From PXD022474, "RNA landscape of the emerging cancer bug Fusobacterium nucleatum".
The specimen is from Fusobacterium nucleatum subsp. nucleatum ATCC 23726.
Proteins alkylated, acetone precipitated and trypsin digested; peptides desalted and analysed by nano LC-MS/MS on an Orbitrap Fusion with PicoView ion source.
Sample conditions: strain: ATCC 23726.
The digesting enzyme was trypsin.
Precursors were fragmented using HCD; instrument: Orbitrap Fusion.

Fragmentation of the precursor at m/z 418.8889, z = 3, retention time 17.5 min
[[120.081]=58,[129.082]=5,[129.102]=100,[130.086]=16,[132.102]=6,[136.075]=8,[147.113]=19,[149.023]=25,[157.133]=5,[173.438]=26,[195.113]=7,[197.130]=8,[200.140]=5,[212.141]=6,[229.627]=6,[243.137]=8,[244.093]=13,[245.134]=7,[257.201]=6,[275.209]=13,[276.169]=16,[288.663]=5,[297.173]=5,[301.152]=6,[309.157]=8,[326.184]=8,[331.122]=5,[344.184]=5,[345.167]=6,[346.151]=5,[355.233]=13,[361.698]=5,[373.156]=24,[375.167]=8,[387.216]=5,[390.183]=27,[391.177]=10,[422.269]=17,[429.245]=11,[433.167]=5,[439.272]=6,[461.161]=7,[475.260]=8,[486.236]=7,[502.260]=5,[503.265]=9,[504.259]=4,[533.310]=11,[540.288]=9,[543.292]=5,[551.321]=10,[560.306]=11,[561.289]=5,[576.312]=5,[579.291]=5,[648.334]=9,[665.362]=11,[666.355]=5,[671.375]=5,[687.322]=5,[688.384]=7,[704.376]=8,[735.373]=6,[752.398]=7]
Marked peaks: [(129.102, "y1-18"), (120.081, "imm. F"), (390.183, "b3"), (373.156, "b3-17"), (147.113, "y1"), (422.269, "y3"), (130.086, "y1-17"), (275.209, "y2"), (665.362, "y5"), (533.310, "y4-18"), (551.321, "y4"), (648.334, "y5-17"), (503.265, "b4"), (326.184, "b3-64"), (752.398, "y6"), (486.236, "b4-17"), (735.373, "y6-17"), (212.141, "b2-64"), (687.322, "b6-17")]
Match: KM[Oxidation]NLSNEFKK, secure, 99%
Mods: oxidation on M2 | Formula: C54H91N15O17S | Matched intensity: 51% | Bond coverage: 7 of 9 | Protein: Glutathione hydrolase proenzyme (ggt, D5REB7) | Precursor neutral mass: 1253.645 Da | Residues whose order the peaks leave open: K1-N3